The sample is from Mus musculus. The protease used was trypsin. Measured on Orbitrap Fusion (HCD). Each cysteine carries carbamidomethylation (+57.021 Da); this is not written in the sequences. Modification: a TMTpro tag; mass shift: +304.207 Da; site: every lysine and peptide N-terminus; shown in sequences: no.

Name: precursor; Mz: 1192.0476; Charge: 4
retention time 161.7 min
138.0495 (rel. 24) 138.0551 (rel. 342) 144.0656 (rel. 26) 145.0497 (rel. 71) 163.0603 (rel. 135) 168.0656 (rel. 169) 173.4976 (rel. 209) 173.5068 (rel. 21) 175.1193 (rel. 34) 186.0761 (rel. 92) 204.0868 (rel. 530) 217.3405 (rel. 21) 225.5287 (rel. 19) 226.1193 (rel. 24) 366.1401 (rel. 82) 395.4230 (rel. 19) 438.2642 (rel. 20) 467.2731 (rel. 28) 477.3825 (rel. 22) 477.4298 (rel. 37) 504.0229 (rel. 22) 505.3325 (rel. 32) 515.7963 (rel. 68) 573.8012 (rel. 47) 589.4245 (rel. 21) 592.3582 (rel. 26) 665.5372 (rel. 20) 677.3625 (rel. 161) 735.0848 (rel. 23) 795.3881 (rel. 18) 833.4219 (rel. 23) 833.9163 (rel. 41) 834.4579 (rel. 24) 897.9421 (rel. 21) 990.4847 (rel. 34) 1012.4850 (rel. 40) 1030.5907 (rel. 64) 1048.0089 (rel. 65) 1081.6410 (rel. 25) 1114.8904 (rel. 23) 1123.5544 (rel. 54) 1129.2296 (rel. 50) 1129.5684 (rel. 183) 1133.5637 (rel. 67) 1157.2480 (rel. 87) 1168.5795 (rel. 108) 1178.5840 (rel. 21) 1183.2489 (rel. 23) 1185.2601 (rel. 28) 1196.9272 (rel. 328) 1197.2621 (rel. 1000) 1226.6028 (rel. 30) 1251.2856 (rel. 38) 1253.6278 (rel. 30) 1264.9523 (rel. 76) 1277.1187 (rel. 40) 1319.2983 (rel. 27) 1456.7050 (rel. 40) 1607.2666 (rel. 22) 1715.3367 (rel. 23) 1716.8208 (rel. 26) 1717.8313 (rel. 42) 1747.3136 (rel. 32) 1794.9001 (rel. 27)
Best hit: SLSN[Glycan:HexNAc2Hex6]QTDAGLATQENLYERPTDYLPER at M+1
Confidence: 90%
Runners-up: none found
Modifications: an N-glycan of composition HexNAc2Hex6 on N4; Bonds covered: 13 of 26; Protein: Prolyl 4-hydroxylase subunit alpha-2 (P4ha2, Q60716); Organism: Mus musculus; Measured neutral mass: 4764.161 Da (M+1 peak); Residues whose order the peaks leave open: S1-L2, N4-Q5, T6-D7, A8-G9, T12-Q13, N15-E18, P20-D22, Y23-E26
Labelled peaks:
mz,ion
138.0551,ox HexNAc fragment
144.0656,ox HexNAc fragment
168.0656,ox HexNAc-2H2O
175.1193,y1+
186.0761,ox HexNAc-H2O
204.0868,ox HexNAc
366.1401,ox HexHexNAc
505.3325,b2+
573.8012,y9++
592.3582,b3+
677.3625,y5+
833.4219,y13++
833.9163,y13++ M+1
834.4579,b5+
897.9421,y14++
990.4847,y8+
1012.4850,y16++
1048.0089,y17++
1129.2296,Y0+++
1129.5684,y9-NH3+
1168.5795,y20++
1178.5840,b9+
1196.9272,Y1+++
1197.2621,Y1+++ M+1
1794.9001,y14+